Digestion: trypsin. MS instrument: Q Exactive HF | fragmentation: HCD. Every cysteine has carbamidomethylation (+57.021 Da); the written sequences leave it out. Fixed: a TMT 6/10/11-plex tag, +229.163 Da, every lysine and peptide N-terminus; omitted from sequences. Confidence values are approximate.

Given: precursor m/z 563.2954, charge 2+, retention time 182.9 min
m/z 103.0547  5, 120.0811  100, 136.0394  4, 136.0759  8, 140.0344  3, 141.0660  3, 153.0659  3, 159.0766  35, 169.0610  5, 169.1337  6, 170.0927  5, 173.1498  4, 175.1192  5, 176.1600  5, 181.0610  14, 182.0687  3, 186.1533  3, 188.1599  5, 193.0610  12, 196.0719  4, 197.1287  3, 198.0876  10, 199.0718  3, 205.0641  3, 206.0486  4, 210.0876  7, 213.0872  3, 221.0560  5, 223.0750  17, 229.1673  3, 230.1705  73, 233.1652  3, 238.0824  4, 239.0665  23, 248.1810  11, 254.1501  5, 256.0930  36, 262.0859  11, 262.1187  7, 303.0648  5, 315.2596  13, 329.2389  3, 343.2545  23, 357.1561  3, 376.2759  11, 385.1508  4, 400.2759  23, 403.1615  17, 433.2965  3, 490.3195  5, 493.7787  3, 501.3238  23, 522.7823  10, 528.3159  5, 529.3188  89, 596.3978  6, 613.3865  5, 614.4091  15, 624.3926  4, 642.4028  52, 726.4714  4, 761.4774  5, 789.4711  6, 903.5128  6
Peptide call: LGELFNM[Oxidation]G
Posterior probability: 0.99
Chemical formula: C47[13C]4H81N10[15N]O15S
Precursor mass error: +2.1 ppm
Share of listed intensity explained: 63%
Cleavages seen: 6 of 7
Peak identities: {"120.0811": "Imm-F", "159.0766": "y2-CH4SO", "205.0641": "y2-H2O", "223.0750": "y2", "230.1705": "whole tag", "262.0859": "int(NM[Oxidation])", "262.1187": "int(FN)", "315.2596": "a1", "343.2545": "b1", "400.2759": "b2", "501.3238": "a3", "529.3188": "b3", "614.4091": "a4", "624.3926": "b4-H2O", "642.4028": "b4", "761.4774": "a5", "789.4711": "b5", "903.5128": "b6"}